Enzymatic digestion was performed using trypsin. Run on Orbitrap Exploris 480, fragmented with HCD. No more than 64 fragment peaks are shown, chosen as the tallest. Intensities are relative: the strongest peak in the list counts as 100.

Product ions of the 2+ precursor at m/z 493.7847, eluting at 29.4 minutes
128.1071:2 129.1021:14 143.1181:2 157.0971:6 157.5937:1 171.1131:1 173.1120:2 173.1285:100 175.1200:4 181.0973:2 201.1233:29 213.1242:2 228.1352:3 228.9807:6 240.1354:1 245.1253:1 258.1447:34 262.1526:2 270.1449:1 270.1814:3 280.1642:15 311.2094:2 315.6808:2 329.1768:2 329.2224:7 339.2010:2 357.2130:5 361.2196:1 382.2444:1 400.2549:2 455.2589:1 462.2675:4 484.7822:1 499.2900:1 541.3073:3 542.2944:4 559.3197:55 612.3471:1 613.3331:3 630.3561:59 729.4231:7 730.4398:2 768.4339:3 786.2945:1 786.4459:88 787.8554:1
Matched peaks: internal GV-CO (129.10) | internal LG-CO (143.12) | internal GV (157.10) | internal LG (171.11) | a2 (173.13) | y1 (175.12) | b2 (201.12) | internal GVA (228.14) | b3-H2O (240.14) | y2-NH3 (245.13) | b3 (258.14) | y2 (262.15) | internal APT (270.14) | internal LGV (270.18) | y5++ (280.16) | y6++ (315.68) | b4-H2O (339.20) | b4 (357.21) | y3 (361.22) | y4 (462.27) | precursor-H2O++ (484.78) | y5-H2O (541.31) | y5-NH3 (542.29) | y5 (559.32) | y6-H2O (612.35) | y6-NH3 (613.33) | y6 (630.36) | y7 (729.42) | y8-H2O (768.43) | y8 (786.45)
Best match: SLGVAPTVSR
Confidence: 99%
Also possible: none
PTMs: none | Chemical formula: C42H75N13O14 | Calculated monoisotopic mass: 985.5556 Da | Explained intensity: 93% | Precursor neutral mass: 985.555 Da